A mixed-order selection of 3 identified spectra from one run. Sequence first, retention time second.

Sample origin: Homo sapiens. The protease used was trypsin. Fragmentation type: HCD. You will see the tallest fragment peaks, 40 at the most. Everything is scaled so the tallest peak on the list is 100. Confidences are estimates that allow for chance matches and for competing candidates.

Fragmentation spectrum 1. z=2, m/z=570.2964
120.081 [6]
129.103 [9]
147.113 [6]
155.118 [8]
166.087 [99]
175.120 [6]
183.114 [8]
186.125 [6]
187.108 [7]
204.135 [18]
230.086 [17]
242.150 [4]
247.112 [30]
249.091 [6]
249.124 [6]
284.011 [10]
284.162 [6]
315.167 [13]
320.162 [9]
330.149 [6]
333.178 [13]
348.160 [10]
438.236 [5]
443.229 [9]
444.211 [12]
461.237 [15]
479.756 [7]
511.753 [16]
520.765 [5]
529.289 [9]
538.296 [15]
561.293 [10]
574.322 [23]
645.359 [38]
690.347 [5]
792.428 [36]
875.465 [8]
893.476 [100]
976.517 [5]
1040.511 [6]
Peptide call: VM(ox)TFALQEGK - 99%
Peak annotations: immonium F = 120.081, y(1)-H2O = 129.103, y(1) = 147.113, b(2)-CH4SO = 183.114, y(2)-H2O = 186.125, y(2)-NH3 = 187.108, y(2) = 204.135, int LQ = 242.150, b(2) = 247.112, int M(ox)T = 249.091, int TF = 249.124, b(3)-CH4SO = 284.162, y(3)-H2O = 315.167, a(3) = 320.162, b(3)-H2O = 330.149, y(3) = 333.178, b(3) = 348.160, y(8)-H2O^2+ = 438.236, y(4)-H2O = 443.229, y(4)-NH3 = 444.211, y(4) = 461.237, y(9)-H2O^2+ = 511.753, y(9)^2+ = 520.765, precursor-CH4SO^2+ = 538.296, precursor-H2O^2+ = 561.293, y(5) = 574.322, y(6) = 645.359, y(7) = 792.428, y(8)-H2O = 875.465, y(8) = 893.476, y(9)-CH4SO = 976.517, y(9) = 1040.511
RT: 45.6 min

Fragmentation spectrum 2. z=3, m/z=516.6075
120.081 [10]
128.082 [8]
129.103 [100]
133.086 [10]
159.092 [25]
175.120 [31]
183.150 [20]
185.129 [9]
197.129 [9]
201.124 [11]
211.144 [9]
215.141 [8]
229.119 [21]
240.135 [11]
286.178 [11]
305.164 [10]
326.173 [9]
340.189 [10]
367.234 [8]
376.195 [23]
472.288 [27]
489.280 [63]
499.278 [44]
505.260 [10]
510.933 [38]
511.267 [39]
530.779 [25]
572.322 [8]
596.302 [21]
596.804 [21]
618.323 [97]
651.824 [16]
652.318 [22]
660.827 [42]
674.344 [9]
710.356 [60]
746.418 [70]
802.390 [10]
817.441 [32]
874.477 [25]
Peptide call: KVEMWQKELNSR - 99%
Peak annotations: immonium W = 159.092, y(1) = 175.120, int VE-CO = 201.124, b(2)-NH3 = 211.144, int VE = 229.119, b(3)-NH3 = 340.189, y(3) = 376.195, y(4) = 489.280, precursor-NH3^3+ = 510.933, precursor-NH3^3+ isotope = 511.267, y(8)^2+ = 530.779, y(9)^2+ = 596.302, y(9)^2+ isotope = 596.804, y(5) = 618.323, y(10)-H2O^2+ = 651.824, y(10)-NH3^2+ = 652.318, y(10)^2+ = 660.827, b(5) = 674.344, y(11)^2+ = 710.356, y(6) = 746.418, b(6) = 802.390, y(7) = 874.477
RT: 37.5 min

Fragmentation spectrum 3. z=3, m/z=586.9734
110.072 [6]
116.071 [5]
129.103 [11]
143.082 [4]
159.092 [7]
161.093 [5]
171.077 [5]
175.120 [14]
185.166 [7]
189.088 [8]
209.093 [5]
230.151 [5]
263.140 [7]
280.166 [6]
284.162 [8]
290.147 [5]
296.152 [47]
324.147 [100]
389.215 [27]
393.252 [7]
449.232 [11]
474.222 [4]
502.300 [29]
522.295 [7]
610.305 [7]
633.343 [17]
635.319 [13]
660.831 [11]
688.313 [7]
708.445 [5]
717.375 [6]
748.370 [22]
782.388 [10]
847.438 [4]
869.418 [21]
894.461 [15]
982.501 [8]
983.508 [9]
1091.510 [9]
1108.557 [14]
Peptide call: EPVITKEDVDMLVDR - 99%
Peak annotations: y(1) = 175.120, b(2)-H2O = 209.093, y(2) = 290.147, y(3) = 389.215, int TKED = 474.222, y(4) = 502.300, b(5)-H2O = 522.295, y(10)^2+ = 610.305, y(5) = 633.343, y(11)^2+ = 660.831, y(12)^2+ = 717.375, y(6) = 748.370, y(7) = 847.438, b(8)-H2O = 894.461, y(9) = 1091.510, b(10)-H2O = 1108.557
Another precursor seems to contribute: STLSFWSQSK (2+, m/z 585.80): b(2) = 189.088, y(5) = 635.319, y(6) = 782.388, y(7) = 869.418, y(8) = 982.501
RT: 51.1 min